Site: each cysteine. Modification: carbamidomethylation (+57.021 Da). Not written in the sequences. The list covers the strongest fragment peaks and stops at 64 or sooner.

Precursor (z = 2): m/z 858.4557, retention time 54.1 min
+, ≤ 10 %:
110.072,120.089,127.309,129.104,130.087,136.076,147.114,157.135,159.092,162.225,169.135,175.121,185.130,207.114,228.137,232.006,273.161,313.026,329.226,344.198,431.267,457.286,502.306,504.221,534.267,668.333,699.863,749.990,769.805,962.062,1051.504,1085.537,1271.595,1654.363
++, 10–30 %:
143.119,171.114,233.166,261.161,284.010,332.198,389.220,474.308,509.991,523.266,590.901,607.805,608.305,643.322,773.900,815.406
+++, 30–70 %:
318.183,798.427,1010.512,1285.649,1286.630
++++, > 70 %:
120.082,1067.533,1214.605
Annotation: y1 +R at 175.121, y4 +SNF at 523.266, y6 +FK at 798.427, y8 +PD at 1010.512, y9 +G at 1067.533, y9(2+) at 534.267, y10 +F at 1214.605, y10(2+) at 607.805, y11 +A at 1285.649, y11(2+) at 643.322, y12(2+) +L at 699.863, b2 +GI at 171.114, b3 +F at 318.183, b4 +L at 431.267, b5 +A at 502.306, a2 at 143.119, a5 at 474.308, int(LA-CO) at 157.135, int(LA) at 185.130, int(IF-CO) at 233.166, int(IF) at 261.161, int(FLA) at 332.198, int(LAFG) at 389.220, immonium F at 120.082, y10(2+) isotope at 608.305
Top hit: GIFLAFGPDFKSNFR
Conf.: confident, 99%
Modifications: none | Error: +8.0 ppm | Matched intensity: 73% | Cleavages seen: 9 of 14 | Source protein: Glycerophosphocholine cholinephosphodiesterase ENPP6 (ENPP6, Q6UWR7) | Position in protein: 365-379 | Protein's organism: Homo sapiens | Neutral mass: 1714.897 Da | Order taken from the database: G1-I2, P8-D9, F10-K11, S12-F14

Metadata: The origin of the sample is Homo sapiens. Protease for the digest: trypsin. Fragmentation method: HCD.